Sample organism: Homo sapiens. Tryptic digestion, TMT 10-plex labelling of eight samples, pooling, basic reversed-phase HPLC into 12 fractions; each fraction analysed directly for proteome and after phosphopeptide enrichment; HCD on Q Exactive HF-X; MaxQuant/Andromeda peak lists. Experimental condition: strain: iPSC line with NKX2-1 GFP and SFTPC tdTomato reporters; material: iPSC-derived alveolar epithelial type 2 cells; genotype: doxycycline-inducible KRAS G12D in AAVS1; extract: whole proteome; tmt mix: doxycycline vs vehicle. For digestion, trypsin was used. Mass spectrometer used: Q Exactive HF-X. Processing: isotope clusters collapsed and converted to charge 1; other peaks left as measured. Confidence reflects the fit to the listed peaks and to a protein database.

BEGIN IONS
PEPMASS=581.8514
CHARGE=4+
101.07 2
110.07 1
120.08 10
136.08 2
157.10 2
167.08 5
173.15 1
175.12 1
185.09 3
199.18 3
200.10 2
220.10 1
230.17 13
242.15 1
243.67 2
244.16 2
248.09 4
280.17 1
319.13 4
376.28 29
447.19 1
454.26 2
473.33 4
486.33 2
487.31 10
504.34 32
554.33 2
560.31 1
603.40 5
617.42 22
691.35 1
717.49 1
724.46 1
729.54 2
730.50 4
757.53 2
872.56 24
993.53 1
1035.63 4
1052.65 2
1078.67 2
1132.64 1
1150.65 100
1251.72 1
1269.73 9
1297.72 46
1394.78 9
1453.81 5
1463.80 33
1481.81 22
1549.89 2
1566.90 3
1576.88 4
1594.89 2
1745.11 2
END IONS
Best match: (+229.16)-K(+229.16)GIDYDFPSLILQK(+229.16)
Certainty: 0.99
Competing matches: none
Modifications: a TMT 6/10/11-plex tag on the N-terminus, a TMT 6/10/11-plex tag on K1 and a TMT 6/10/11-plex tag on K14 | Monoisotopic mass: 2323.3760 Da | Intensity explained: 90% | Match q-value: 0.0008 | Precursor neutral mass: 2323.376 Da | Residues the ladder does not order: K1-I3
Ions assigned:
mz,ion
1150.65,b6
1297.72,b7
1463.80,b9-H2O
504.34,y2
376.28,y1
872.56,b4
617.42,y3
1481.81,b9
230.17,intact tag
120.08,imm(F)
487.31,y2-NH3
1269.73,a7
1394.78,b8
1453.81,a9
167.08,int. PS-H2O
730.50,y4
1035.63,b5
1576.88,b10-H2O
1566.90,a10
185.09,int. PS
136.08,imm(Y)
244.16,y2-NH3++
1594.89,b10
757.53,b3
486.33,y2-H2O
157.10,int. PS-CO
729.54,a3
101.07,imm(Q)
447.19,int. DFPS
242.15,int. LQ
1132.64,b6-H2O